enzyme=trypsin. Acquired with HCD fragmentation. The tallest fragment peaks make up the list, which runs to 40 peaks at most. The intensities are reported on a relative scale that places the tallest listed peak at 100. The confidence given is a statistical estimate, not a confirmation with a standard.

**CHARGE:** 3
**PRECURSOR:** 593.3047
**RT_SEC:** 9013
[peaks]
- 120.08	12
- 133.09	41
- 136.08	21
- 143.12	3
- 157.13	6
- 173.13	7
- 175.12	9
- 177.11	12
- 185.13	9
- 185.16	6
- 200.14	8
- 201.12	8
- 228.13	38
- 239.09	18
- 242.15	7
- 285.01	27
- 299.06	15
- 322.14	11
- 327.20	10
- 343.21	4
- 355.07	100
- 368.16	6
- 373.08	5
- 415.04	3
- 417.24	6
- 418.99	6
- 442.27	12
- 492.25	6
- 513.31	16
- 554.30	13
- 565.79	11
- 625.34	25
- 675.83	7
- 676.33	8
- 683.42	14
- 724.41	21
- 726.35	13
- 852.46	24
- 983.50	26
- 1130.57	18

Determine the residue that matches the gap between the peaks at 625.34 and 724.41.
Observed 99.07, residue mass 99.07, matched to valine (V).

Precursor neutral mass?
Neutral mass: 1776.892 Da; formula: (m/z − 1.00728) × 3.

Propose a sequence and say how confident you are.
[+43.0058]-ALVTGYFMQVAHLER, 0.99

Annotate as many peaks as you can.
[(175.12, "y_1"), (417.24, "y_3"), (554.30, "y_4"), (625.34, "y_5"), (724.41, "y_6"), (852.46, "y_7"), (983.50, "y_8"), (492.25, "y_8++"), (1130.57, "y_9"), (565.79, "y_9++"), (675.83, "y_11++"), (726.35, "y_12++"), (228.13, "b_2"), (327.20, "b_3"), (200.14, "a_2"), (173.13, "internal VT-CO"), (201.12, "internal VT"), (322.14, "internal TGY"), (368.16, "internal GYF"), (120.08, "immonium F"), (136.08, "immonium Y"), (676.33, "y_11++ M+1")]
Probable co-eluting peptide: LPIPEYALSLGLAVAPR, 3+, precursor 594.01. Ions: y_3 343.21, y_4 442.27, y_5 513.31, y_7 683.42